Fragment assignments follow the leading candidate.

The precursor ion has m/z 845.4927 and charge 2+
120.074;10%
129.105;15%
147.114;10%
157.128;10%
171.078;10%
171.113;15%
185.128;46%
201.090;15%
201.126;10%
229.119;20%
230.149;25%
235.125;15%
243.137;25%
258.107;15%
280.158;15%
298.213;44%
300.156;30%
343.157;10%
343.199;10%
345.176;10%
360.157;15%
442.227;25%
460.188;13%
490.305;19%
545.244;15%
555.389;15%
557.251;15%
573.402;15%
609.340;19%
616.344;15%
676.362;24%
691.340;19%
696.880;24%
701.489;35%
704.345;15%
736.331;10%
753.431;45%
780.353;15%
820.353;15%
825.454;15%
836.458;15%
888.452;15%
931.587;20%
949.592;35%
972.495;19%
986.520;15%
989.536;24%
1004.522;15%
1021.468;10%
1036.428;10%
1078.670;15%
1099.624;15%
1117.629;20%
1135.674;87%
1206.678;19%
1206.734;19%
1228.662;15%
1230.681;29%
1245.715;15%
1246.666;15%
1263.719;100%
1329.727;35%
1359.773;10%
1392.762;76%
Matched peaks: 147.114 [y1 +K], 573.402 [y5], 701.489 [y6 +K], 949.592 [y8 +FT], 1078.670 [y9 +E], 1135.674 [y10 +G], 1263.719 [y12 +GA], 1392.762 [y13 +E], 696.880 [y13(2+)], 753.431 [y14(2+) +L], 185.128 [b2 +AL], 298.213 [b3 +L], 888.452 [b9], 1230.681 [b12 +TKI], 1329.727 [b13 +V], 555.389 [y5-H2O], 931.587 [y8-H2O], 1245.715 [y12-H2O], 230.149 [int TK], 258.107 [int EGA], 300.156 [int LEG], 490.305 [int FTKI]
ID: ALLEGAGEFTKIVTLK
Estimated probability: 99%
Molecular formula: C78H132N18O23 | Calculated mass: 1688.9713 Da | Explained intensity: 54% | Backbone bonds with an ion: 12 of 15 | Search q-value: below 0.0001 | Order taken from the database: A1-L2, G5-A6, T14-L15

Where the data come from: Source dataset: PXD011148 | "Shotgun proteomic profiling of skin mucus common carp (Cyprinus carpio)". Organism(s): Cyprinus carpio. Recorded for this sample: material: skin mucus; treatment: non-exposed control; group: non-exposed control. Digestion: trypsin. The instrument in this experiment was TripleTOF 5600.